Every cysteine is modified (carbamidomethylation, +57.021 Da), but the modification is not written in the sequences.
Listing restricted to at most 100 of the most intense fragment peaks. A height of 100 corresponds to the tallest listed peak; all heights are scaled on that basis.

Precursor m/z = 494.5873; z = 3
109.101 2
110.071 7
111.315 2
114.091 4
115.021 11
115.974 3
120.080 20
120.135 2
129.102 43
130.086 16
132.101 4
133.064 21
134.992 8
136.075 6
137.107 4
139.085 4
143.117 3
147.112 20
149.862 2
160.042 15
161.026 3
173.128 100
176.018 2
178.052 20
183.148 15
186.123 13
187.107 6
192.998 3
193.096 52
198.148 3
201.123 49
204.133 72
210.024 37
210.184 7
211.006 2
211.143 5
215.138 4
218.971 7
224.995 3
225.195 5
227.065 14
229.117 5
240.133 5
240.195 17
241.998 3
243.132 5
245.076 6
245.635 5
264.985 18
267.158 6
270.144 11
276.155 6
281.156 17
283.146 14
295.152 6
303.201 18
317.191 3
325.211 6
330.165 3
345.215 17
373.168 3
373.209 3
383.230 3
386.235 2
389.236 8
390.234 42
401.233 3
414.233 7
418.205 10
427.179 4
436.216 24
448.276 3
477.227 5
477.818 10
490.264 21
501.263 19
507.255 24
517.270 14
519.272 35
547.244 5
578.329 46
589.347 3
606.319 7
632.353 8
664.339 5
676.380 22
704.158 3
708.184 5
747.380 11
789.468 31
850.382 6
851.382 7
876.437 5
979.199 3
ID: LGKDAVEDLESVGK, carrying a sodium ion in place of a proton (+21.982 Da) at an undetermined site
Chance of being right: 90%
Other possibilities: nothing close
From protein: Dermcidin (DCD, P81605)
Protein positions: 83-96
Taxon: Homo sapiens
Peak labels: 129.102 -> y1-H2O, 130.086 -> y1-NH3, 143.117 -> a2, 147.112 -> y1, 186.123 -> y2-H2O, 187.107 -> y2-NH3, 204.133 -> y2, 295.152 -> b6-NH3^2, 303.201 -> y3, 330.165 -> int(LES), 373.168 -> int(ESVG), 373.209 -> y4-NH3, 390.234 -> y4, 418.205 -> b4-H2O, 436.216 -> b4, 501.263 -> y5-H2O, 507.255 -> b5, 519.272 -> y5, 578.329 -> a6, 606.319 -> b6, 632.353 -> y6, 747.380 -> y7, 850.382 -> b8, 851.382 -> b8 M+1, 876.437 -> y8

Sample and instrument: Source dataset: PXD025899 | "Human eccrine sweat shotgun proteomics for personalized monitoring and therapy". Source organism: Homo sapiens. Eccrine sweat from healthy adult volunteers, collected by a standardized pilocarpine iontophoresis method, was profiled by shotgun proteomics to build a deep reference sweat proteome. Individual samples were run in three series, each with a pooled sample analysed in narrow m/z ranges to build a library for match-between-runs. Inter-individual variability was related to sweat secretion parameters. Cleavage enzyme: trypsin. Source instrument: Q Exactive Plus. Peaks come from MaxQuant's processed lists, in which most multiply charged fragments are given as 1+.